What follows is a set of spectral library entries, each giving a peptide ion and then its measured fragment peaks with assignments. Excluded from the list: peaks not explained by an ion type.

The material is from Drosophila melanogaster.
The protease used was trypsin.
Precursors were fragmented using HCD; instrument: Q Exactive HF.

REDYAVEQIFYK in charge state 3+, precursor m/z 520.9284
```
120.081;16 <imm. F>
129.103;18 <y1-H2O>
130.087;10 <y1-NH3>
136.076;25 <imm. Y>
147.113;17 <y1>
240.098;8 <int(EQ-H2O)>
258.109;9 <int(EQ)>
310.176;23 <y2>
371.191;8 <int(EQI)>
401.179;38 <b3>
457.249;28 <y3>
564.242;54 <b4>
570.329;13 <y4>
607.284;24 <a5>
635.280;100 <b5>
698.391;10 <y5>
706.352;15 <a6>
734.348;30 <b6>
809.421;11 <y6-H2O>
827.432;32 <y6>
863.391;7 <b7>
926.503;8 <y7>
991.444;10 <b8>
```
P(correct): 0.99